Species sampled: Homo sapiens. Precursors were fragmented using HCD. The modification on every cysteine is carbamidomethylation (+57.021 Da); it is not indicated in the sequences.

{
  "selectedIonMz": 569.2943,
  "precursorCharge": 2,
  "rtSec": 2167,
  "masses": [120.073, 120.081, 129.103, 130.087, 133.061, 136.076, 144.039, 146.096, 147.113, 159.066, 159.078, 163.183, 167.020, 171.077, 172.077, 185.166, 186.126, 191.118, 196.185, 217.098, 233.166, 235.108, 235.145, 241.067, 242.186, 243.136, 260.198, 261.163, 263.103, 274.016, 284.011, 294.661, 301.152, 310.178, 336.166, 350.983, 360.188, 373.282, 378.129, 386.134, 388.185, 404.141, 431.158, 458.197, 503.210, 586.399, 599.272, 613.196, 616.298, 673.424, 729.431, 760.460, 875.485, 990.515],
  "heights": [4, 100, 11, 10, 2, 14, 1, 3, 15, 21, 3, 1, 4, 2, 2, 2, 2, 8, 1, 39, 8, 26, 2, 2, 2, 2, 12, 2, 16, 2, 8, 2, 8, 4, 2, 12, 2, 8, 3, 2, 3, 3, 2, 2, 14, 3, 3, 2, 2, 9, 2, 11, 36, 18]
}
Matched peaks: y1 +K = 147.113, y2 +L = 260.198, y3 +I = 373.282, y5 +NV = 586.399, y6 +S = 673.424, y7 +S = 760.460, y8 +D = 875.485, y9 +D = 990.515, b2 +FD = 263.103, b3 +D = 378.129, y1-H2O = 129.103, y1-NH3 = 130.087, y2-H2O = 242.186, a2 = 235.108, int(SNV) = 301.152, int(SSNV) = 388.185, int(DSSN) = 404.141, immonium F = 120.081
Possible peptides:
  FDDSSNVILK: 99%
Modifications: none
Formula: C50H80N12O18
Calculated mass: 1136.5714 Da
Bonds covered: 8 of 9
Precursor neutral mass: 1136.574 Da
Order taken from the database: N6-V7